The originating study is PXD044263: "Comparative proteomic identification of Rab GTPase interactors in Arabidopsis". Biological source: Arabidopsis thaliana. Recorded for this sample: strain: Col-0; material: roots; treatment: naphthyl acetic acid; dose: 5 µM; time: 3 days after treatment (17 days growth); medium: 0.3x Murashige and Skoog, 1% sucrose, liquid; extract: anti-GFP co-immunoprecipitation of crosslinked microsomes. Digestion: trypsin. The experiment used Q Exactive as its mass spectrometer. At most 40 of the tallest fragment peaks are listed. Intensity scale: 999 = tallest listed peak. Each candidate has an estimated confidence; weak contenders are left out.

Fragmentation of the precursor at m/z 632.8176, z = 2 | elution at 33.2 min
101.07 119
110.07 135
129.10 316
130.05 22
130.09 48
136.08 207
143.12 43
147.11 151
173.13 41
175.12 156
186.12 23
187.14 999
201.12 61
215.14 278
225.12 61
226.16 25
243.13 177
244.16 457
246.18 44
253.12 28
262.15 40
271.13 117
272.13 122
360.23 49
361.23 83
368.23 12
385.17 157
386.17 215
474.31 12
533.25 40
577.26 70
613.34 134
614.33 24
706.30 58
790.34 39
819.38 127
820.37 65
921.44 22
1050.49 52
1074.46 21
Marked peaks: y1+ +K at 147.11; y9+ at 921.44; y10+ +E at 1050.49; b2+ +TI at 215.14; y1-H2O+ at 129.10; y1-NH3+ at 130.09; y2-H2O+ at 226.16; a2+ at 187.14
Candidates:
  TIESSTLSSDPK | strong
Modifications: none | Theoretical neutral mass: 1263.6194 Da | Precursor error: +1.0 ppm | Intensity explained: 39% | Bonds covered: 3 of 11 | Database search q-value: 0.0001